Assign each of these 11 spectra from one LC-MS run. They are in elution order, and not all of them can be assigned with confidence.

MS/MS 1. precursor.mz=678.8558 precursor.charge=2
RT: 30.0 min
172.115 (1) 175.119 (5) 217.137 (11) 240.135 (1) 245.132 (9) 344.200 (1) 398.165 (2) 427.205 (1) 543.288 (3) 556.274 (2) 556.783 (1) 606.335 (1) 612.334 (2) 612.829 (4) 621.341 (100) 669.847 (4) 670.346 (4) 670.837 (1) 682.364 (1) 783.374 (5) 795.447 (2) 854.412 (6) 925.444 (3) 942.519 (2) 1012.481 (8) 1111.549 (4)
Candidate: DPNAFIRPSPSR [strong]
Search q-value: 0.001
Peak labels: 175.119: y1, 398.165: b4, 543.288: y5, 612.334: y11-H2O 2+, 612.829: y11-NH3 2+, 621.341: y11 2+, 669.847: precursor-H2O 2+, 670.346: precursor-NH3 2+, 682.364: y6-NH3, 795.447: y7-NH3, 942.519: y8-NH3

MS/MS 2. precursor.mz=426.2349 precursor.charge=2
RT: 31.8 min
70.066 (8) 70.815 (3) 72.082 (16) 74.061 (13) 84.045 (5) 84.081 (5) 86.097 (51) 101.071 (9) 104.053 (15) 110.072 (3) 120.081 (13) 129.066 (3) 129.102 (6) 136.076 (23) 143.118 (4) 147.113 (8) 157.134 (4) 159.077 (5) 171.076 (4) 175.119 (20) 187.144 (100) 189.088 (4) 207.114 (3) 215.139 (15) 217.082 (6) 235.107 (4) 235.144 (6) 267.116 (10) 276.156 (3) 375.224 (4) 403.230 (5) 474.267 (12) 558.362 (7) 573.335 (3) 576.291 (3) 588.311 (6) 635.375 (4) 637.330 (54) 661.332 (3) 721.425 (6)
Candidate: TLYALDR [weak] / TIYALDR [very weak] / TIYAVER [very weak]
Peak labels (best match): 74.061: a1, 86.097: imm L/I, 136.076: imm Y, 175.119: y1, 187.144: a2, 207.114: int YA-CO, 215.139: b2, 235.107: int YA, 403.230: y3, 474.267: y4, 637.330: y5

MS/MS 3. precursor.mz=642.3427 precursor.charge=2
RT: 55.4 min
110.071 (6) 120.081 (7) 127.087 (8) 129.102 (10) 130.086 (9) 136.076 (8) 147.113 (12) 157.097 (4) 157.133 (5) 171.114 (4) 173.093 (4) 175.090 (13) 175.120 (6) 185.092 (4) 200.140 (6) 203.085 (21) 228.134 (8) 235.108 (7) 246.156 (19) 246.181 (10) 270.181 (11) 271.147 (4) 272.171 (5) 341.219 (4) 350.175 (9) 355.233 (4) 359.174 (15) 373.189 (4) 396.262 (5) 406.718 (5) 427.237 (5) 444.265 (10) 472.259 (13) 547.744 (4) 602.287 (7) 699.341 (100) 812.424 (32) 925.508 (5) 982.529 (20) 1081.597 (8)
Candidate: AMVGILPGPSDAR [very strong]
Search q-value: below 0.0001
Peak labels: 129.102: int VG-CO, 157.097: int VG, 171.114: int GI, 175.090: a2, 175.120: y1, 185.092: int PS, 203.085: b2, 246.156: y2, 270.181: int VGI, 350.175: y7 2+, 359.174: b4, 406.718: y8 2+, 444.265: a5, 472.259: b5, 602.287: y6, 699.341: y7, 812.424: y8, 925.508: y9, 982.529: y10, 1081.597: y11

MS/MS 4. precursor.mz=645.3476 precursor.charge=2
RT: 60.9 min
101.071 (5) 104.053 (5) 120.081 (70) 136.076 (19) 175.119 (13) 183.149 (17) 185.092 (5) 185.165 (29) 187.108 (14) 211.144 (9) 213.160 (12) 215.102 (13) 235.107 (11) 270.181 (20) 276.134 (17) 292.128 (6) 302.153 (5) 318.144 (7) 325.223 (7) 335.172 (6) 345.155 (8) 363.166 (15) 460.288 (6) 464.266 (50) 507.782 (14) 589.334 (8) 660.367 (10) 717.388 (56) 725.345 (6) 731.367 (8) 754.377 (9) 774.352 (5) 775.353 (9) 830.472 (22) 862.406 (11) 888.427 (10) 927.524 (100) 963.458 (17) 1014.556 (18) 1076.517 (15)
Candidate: AGFSPLGAETALR [very strong]
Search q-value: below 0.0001
Peak labels: 101.071: a2, 120.081: imm F, 175.119: y1, 183.149: int PL-CO, 185.092: int SP, 211.144: int PL, 235.107: int FS, 276.134: b3, 292.128: int GFS, 335.172: a4, 345.155: b4-H2O, 363.166: b4, 460.288: y4, 464.266: y9 2+, 507.782: y10 2+, 589.334: y5, 660.367: y6, 717.388: y7, 830.472: y8, 927.524: y9, 1014.556: y10

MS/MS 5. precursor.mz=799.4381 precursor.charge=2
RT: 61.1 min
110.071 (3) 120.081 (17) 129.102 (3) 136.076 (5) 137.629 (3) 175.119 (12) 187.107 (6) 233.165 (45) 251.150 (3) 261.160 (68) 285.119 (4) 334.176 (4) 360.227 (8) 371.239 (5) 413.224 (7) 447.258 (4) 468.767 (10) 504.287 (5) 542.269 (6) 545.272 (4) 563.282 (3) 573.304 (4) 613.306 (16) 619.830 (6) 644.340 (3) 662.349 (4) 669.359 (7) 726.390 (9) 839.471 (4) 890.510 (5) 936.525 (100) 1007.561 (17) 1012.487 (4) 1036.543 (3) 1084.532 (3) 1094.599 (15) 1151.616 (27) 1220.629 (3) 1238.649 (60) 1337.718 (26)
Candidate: LFVSGSAPLLAETHR [very strong]
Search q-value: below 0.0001
Peak labels: 110.071: imm H, 120.081: imm F, 175.119: y1, 187.107: int VS, 233.165: a2, 261.160: b2, 334.176: int FVS, 360.227: b3, 413.224: y3, 447.258: b4, 468.767: y8 2+, 504.287: b5, 542.269: y4, 573.304: b6-H2O, 613.306: y5, 619.830: y12 2+, 644.340: b7-H2O, 662.349: b7, 669.359: y13 2+, 726.390: y6, 839.471: y7, 936.525: y8, 1007.561: y9, 1094.599: y10, 1151.616: y11, 1220.629: y12-H2O, 1238.649: y12, 1337.718: y13

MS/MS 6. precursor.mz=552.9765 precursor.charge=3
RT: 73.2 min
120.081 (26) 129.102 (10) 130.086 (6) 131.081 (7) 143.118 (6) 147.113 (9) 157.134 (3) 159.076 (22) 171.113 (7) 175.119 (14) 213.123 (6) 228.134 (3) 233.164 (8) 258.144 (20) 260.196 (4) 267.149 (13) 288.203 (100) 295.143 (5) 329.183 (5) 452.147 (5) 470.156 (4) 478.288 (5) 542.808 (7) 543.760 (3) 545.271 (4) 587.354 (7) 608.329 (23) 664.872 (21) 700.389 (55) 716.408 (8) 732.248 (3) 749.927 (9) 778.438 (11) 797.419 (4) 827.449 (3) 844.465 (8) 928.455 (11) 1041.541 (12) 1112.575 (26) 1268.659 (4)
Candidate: TGVALMEIVSRPDIR [very strong]
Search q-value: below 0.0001
Peak labels: 131.081: a2, 143.118: int VA-CO, 159.076: b2, 171.113: int VA, 175.119: y1, 228.134: int GVA, 258.144: b3, 288.203: y2, 329.183: b4, 478.288: y8 2+, 542.808: y9 2+, 608.329: y10 2+, 664.872: y11 2+, 700.389: y12 2+, 749.927: y13 2+, 778.438: y14 2+, 797.419: b8-H2O

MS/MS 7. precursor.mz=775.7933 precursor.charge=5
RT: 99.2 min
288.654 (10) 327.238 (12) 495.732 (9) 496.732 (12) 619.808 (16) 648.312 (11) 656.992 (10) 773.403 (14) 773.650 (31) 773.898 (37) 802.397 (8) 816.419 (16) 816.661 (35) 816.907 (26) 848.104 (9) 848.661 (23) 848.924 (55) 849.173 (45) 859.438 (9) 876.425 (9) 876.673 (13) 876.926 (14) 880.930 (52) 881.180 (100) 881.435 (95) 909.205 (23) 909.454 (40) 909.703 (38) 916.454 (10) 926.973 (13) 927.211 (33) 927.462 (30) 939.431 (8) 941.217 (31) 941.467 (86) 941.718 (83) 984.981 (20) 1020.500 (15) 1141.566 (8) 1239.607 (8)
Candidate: LGALEEGDLRPENVTQIAHDLNVTEQEVIDMNRR [weak]
Peak labels: 288.654: y4 2+, 656.992: y16 3+, 802.397: y13 2+, 916.454: y15 2+, 984.981: y16 2+, 1020.500: y17 2+

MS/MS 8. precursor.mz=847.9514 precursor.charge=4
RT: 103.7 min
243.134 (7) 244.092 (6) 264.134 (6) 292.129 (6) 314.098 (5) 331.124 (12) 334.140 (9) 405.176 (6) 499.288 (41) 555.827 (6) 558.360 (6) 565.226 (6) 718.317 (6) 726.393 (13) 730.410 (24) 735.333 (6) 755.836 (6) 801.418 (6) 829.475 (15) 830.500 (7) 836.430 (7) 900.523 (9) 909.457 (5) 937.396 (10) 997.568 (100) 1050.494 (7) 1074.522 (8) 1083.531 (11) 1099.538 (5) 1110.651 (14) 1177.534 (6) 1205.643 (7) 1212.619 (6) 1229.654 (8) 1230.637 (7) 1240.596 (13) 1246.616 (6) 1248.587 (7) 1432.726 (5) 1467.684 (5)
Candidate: QYAESGVGKPVIGPAFSFSQDILPAVGDAALGVK [strong]
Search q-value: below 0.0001
Peak labels: 244.092: int QD, 264.134: a2, 292.129: b2, 331.124: int SQD, 499.288: y11 2+, 555.827: y12 2+, 558.360: y6, 730.410: y8, 735.333: b7, 801.418: b16 2+, 829.475: y9, 836.430: b17-NH3 2+, 900.523: y10, 909.457: b18-H2O 2+, 997.568: y11, 1074.522: b21-H2O 2+, 1083.531: b21 2+, 1099.538: b11-NH3, 1110.651: y12, 1212.619: b12-NH3, 1229.654: b12

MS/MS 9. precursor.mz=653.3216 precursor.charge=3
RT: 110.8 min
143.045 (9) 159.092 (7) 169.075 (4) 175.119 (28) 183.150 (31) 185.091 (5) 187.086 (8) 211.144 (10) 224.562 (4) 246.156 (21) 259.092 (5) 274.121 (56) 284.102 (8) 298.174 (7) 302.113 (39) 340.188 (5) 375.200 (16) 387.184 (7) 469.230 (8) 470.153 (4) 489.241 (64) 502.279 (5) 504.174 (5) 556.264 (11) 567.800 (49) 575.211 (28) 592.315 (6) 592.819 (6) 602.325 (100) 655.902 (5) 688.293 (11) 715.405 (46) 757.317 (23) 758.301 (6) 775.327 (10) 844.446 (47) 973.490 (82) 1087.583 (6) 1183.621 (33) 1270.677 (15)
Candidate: DWSDAISPIEEIINEAR [very strong]
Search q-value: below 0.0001
Peak labels: 159.092: imm W, 175.119: y1, 183.150: int PI-CO, 185.091: int SP, 211.144: int PI, 246.156: y2, 259.092: int EE, 274.121: a2, 284.102: b2-H2O, 298.174: int ISP, 302.113: b2, 340.188: int PIE, 375.200: y3, 387.184: int SDAI, 469.230: int PIEE, 489.241: y4, 504.174: b4, 575.211: b5, 592.315: y10 2+, 592.819: y10 2+ isotope, 602.325: y5, 688.293: b6, 715.405: y6, 757.317: b7-H2O, 775.327: b7, 844.446: y7, 973.490: y8, 1183.621: y10, 1270.677: y11

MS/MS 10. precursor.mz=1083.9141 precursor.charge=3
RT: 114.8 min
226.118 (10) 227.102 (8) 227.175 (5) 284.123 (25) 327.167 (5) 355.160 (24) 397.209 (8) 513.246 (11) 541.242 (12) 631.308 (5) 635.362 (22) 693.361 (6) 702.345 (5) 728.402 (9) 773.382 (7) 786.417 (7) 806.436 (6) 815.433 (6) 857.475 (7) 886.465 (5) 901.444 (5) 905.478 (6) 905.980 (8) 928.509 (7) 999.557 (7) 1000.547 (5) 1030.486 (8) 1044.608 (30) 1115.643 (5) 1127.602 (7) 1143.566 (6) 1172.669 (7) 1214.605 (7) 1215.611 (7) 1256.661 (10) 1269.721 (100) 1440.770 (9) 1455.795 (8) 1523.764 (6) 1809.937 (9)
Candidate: ILPIADYAAAGAEIAPEGAWPGAPAEAVIFGLK [strong]
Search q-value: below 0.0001
Peak labels: 226.118: int PGA, 227.102: int PE, 227.175: b2, 284.123: int PEG, 355.160: int APEG, 397.209: int PIAD, 541.242: int PEGAW, 631.308: int PIADYA, 635.362: y13 2+, 728.402: y14 2+, 857.475: b8, 905.478: y18 2+, 905.980: y18 2+ isotope, 928.509: b9, 999.557: b10, 1044.608: y10, 1115.643: y11, 1127.602: b12, 1172.669: y12, 1256.661: b13, 1269.721: y13, 1440.770: b15, 1455.795: y14, 1809.937: y18

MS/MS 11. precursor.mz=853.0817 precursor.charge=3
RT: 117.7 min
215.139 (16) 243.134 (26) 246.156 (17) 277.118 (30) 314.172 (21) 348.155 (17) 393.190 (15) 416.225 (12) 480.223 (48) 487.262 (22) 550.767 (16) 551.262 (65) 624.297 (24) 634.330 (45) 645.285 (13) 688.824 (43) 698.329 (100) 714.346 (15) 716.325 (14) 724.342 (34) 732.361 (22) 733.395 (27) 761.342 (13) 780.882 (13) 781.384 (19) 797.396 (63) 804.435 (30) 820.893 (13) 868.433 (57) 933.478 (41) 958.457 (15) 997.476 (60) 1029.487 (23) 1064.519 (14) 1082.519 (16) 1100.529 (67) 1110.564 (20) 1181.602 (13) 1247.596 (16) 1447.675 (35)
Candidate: EIAGLM[Oxidation]TPEAAFEAIEAVFASM[Oxidation]AR [very strong]
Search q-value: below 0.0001
Peak labels: 215.139: a2, 243.134: b2, 246.156: y2, 277.118: int FE, 314.172: b3, 348.155: int AFE, 393.190: y3, 416.225: y4-CH4SO, 480.223: y4, 487.262: y5-CH4SO, 551.262: y5, 634.330: y6-CH4SO, 645.285: int PEAAFE, 698.329: y6, 714.346: b7-H2O, 732.361: b7, 733.395: y7-CH4SO, 797.396: y7, 804.435: y8-CH4SO, 868.433: y8, 933.478: y9-CH4SO, 958.457: b9, 997.476: y9, 1029.487: b10, 1082.519: b11-H2O, 1100.529: b11, 1110.564: y10, 1181.602: y11, 1247.596: b12, 1447.675: b14

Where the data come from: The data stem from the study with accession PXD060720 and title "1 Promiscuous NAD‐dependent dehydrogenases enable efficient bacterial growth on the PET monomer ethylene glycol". The biological material was derived from Paracoccus denitrificans SD1. Sample conditions: material: cells. Enzymatic digestion was performed using trypsin. Fragmentation by HCD; spectra measured on Orbitrap Exploris 480.